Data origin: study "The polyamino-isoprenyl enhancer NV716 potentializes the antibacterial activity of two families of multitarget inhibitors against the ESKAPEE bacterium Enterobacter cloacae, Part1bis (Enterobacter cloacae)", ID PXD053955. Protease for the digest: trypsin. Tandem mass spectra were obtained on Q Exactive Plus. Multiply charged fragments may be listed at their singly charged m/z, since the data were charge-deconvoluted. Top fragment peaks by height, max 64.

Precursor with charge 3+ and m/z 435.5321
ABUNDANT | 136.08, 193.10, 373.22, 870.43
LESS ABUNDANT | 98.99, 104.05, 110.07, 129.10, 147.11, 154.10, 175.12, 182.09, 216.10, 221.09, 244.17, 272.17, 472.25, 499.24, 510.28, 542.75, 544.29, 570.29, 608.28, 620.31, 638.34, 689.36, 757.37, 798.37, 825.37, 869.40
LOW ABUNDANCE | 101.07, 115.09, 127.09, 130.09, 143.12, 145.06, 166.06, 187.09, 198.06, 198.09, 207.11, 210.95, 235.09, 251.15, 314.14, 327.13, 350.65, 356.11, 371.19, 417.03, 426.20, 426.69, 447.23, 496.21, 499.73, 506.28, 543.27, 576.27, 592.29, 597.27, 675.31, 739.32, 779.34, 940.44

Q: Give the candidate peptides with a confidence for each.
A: GYSGAAC(+57.02)QHPTR (prob. 99%)

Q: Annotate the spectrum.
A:
m/z 175.12: y1
m/z 373.22: y3
m/z 510.28: y4
m/z 638.34: y5
m/z 798.37: y6
m/z 869.40: y7
m/z 940.44: y8
m/z 499.24: y9^2
m/z 542.75: y10^2
m/z 221.09: b2
m/z 426.20: y7-H2O^2
m/z 426.69: y7-NH3^2
m/z 193.10: a2
m/z 198.09: SGA-H2O internal
m/z 216.10: SGA internal
m/z 101.07: immonium Q
m/z 110.07: immonium H
m/z 136.08: immonium Y

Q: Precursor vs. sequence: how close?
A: Taking 435.5315 as the calculated m/z, the error equals +1.3 ppm.

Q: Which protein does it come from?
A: Aminodeoxychorismate lyase (pabC, A0A7H8UI85), residues 91 to 102.

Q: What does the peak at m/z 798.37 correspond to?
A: m/z 798.37: y6, the last 6 residues (CQHPTR), charge 1+.